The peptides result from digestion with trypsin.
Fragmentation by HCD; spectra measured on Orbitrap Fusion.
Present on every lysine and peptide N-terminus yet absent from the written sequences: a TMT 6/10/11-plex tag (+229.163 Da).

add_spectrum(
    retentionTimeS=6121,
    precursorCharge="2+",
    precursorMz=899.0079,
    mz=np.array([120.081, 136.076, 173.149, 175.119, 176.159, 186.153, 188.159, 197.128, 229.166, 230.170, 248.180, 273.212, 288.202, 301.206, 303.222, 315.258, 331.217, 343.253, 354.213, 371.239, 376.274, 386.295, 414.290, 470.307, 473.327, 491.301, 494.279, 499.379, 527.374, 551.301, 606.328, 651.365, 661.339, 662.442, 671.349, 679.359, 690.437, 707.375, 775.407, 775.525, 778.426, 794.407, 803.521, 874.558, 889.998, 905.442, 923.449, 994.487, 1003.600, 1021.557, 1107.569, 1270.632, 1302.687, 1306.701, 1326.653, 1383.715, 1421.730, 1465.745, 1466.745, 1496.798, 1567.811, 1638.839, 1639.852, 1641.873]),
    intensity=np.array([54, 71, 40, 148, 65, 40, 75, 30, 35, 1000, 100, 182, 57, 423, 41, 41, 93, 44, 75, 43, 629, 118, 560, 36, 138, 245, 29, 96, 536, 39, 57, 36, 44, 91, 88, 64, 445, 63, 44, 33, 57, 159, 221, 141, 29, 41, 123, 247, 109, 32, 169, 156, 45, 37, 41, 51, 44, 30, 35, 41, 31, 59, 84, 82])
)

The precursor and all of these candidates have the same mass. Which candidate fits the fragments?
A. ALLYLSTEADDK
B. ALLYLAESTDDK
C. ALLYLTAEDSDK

B = ALLYLAESTDDK. Matching the b and y ions to the spectrum gives 15 for A, 20 for B and 14 for C.

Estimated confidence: 99%
Peak identities: 136.076 -> Y immonium; 230.170 -> cleaved tag; 273.212 -> a1; 301.206 -> b1; 376.274 -> y1; 386.295 -> a2; 414.290 -> b2; 491.301 -> y2; 499.379 -> a3; 527.374 -> b3; 606.328 -> y3; 662.442 -> a4; 690.437 -> b4; 707.375 -> y4; 775.525 -> a5; 794.407 -> y5; 803.521 -> b5; 874.558 -> b6; 889.998 -> p-H2O^2+; 905.442 -> y6-H2O; 923.449 -> y6; 994.487 -> y7; 1003.600 -> b7; 1107.569 -> y8; 1270.632 -> y9; 1306.701 -> b10; 1383.715 -> y10; 1421.730 -> b11; 1496.798 -> y11